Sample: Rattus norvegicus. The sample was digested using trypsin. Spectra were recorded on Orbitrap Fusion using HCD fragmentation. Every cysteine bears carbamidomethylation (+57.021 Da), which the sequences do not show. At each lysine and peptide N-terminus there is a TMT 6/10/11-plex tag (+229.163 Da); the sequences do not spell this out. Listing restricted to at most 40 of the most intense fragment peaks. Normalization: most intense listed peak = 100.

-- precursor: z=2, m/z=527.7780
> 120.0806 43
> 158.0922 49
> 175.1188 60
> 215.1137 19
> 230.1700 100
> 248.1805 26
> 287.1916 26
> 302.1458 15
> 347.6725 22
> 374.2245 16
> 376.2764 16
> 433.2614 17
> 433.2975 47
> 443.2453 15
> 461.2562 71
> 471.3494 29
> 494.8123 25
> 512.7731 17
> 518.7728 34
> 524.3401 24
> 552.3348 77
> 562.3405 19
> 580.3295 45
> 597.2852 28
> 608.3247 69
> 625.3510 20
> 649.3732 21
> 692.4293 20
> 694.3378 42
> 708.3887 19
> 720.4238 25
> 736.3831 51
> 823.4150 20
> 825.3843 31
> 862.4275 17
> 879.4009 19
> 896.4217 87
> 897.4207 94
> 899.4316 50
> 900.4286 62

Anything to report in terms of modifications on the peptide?
None to report.

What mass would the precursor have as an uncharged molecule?
Subtract 1.00728 from the m/z and multiply the result by 2: 1053.541 Da.

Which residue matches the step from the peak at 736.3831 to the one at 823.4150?
Here the gap is 87.0319, a match for serine (S) with its residue mass of 87.0320.

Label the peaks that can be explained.
175.1188 (y1 +R), 287.1916 (b1 +G), 374.2245 (b2 +S), 461.2562 (b3 +S), 608.3247 (b4 +F), 736.3831 (b5 +Q), 823.4150 (b6 +S), 158.0922 (y1-NH3), 215.1137 (y2-NH3), 302.1458 (y3-NH3), 443.2453 (b3-H2O), 862.4275 (b7-H2O), 433.2614 (a3), 580.3295 (a4), 708.3887 (a5), 518.7728 (precursor-H2O++), 120.0806 (immonium F), 230.1700 (tag ion)

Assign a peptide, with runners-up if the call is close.
1) GSSFQSGR (99%)

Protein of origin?
Exocyst complex component 2 (Exoc2, O54921), residues 430 to 437.

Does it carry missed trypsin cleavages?
No site was missed.